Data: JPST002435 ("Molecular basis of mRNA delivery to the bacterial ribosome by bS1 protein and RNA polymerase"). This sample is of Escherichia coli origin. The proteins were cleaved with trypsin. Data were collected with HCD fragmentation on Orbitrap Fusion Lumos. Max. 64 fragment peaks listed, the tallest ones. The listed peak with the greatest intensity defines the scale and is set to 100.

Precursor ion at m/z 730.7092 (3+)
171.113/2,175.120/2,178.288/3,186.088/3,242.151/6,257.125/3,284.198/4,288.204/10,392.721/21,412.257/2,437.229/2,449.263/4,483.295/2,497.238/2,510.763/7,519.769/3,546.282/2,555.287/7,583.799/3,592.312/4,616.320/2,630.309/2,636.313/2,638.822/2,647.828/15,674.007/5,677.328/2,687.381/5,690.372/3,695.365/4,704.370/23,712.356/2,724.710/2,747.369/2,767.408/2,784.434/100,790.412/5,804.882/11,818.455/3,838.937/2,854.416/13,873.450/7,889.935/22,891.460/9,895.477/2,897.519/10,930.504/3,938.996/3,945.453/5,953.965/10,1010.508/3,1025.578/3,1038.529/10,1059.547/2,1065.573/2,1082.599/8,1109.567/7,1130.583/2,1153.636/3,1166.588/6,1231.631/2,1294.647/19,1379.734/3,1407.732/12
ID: GLLQAVDDFTAEAQLDKAER (firm, 99%)
Molecular formula: C94H152N26O34; Theoretical neutral mass: 2189.0964 Da; Precursor mass error: +4.3 ppm; Bond coverage: 11 of 19; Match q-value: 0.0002; Order not shown by the fragments: G1-L2, D8-F9, A13-E19
Matched peaks:
m/z 889.935: y16^2
m/z 854.416: y15^2
m/z 804.882: y14^2
m/z 953.965: y17^2
m/z 945.453: y17-17^2
m/z 674.007: y18^3
m/z 284.198: b3
m/z 1010.508: y18^2
m/z 930.504: y8
m/z 175.120: y1
m/z 1130.583: y10
m/z 483.295: b5
m/z 1231.631: y11
m/z 747.369: y13^2
m/z 171.113: b2
m/z 636.313: y17^3
m/z 1059.547: y9
m/z 724.710: prec-18^3
m/z 412.257: b4
m/z 616.320: y11^2
Probable second peptide in the scan: IREDYLTFAGQLPGNLDIR, 3+, precursor 731.06. Ions: y2 288.204, b5 677.328, y6 687.381, y7 784.434, b6 790.412, b7 891.460, y8 897.519, y9 1025.578, b8 1038.529, y10 1082.599, b9 1109.567, y11 1153.636, b10 1166.588, b11 1294.647, b12 1407.732